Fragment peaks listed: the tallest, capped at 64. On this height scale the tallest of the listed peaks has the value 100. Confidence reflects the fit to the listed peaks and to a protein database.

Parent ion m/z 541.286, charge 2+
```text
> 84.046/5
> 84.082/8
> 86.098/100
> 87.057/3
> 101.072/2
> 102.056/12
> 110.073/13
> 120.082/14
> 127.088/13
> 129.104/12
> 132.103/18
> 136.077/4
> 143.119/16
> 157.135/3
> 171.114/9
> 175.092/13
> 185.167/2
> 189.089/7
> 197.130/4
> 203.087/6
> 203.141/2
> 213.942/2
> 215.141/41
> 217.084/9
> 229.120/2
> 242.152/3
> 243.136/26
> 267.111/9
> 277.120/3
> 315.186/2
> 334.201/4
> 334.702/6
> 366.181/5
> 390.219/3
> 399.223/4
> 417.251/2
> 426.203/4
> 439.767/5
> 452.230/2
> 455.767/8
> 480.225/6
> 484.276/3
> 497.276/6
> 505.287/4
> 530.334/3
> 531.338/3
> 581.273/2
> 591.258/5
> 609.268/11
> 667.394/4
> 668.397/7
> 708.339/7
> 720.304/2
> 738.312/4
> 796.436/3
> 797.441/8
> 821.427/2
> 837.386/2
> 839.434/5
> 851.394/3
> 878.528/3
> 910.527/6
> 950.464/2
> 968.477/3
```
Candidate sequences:
* LEENVHEVL, 0.99
Modifications: none; Formula: C47H76N12O17; Calculated monoisotopic mass: 1080.5451 Da; Intensity explained: 52%; Backbone bonds with an ion: 5 of 8; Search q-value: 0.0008; Source protein: Ribosome quality control complex subunit TCF25 (TCF25, Q9BQ70); Position in protein: 519-527; Measured neutral mass: 1080.557 Da; Order not shown by the fragments: E3-V5, H6-E7
Fragment assignments:
  84.046 Imm-E-H2O
  86.098 Imm-L/I
  87.057 Imm-N
  102.056 Imm-E
  110.073 Imm-H
  132.103 y1
  215.141 a2
  229.120 internal-EV
  243.136 b2
  267.111 internal-HE
  366.181 internal-VHE
  426.203 b7 2+
  480.225 internal-ENVH
  497.276 y4
  821.427 y7-H2O
  839.434 y7
  851.394 b7
  950.464 b8
  968.477 y8
Looks chimeric with: AVIEHLERL (2+), giving b2 171.114, y3 417.251, y4 530.334, y5 667.394, y6 796.436

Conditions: Taxon: Homo sapiens. Recorded for this sample: strain: HAP1; material: cultured cells; extract: HLA class I immunopeptides (W6/32 immunoprecipitation). The peptides were measured without protease digestion. Acquired on Q Exactive HF with HCD.